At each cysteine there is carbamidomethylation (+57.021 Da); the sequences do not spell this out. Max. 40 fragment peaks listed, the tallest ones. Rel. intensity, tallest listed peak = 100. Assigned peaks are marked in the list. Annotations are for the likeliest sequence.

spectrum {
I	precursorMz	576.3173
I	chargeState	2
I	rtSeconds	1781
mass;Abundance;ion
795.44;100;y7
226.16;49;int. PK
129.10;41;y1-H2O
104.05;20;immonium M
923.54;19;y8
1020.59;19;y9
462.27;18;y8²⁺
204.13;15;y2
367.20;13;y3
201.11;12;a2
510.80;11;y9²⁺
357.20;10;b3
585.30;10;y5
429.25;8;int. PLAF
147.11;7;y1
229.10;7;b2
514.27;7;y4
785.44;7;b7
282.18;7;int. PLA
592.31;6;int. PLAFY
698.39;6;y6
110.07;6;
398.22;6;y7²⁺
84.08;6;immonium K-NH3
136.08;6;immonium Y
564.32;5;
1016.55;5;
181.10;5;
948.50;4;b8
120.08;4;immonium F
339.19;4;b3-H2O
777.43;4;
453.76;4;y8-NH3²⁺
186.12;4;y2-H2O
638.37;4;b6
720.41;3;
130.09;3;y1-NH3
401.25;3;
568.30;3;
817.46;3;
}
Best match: MPKPLAFYGK [99%]
Formula: C56H86N12O12S | Precursor mass error: -0.7 ppm | Bond coverage: 9 of 9 | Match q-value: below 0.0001 | Precursor neutral mass: 1150.620 Da | Order taken from the database: none

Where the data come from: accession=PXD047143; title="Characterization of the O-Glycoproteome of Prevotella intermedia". Source species: Prevotella intermedia ATCC 25611 = DSM 20706. Sample details: strain: ATCC 25611. The peptides result from digestion with trypsin. Instrument for these spectra: Orbitrap Fusion Lumos.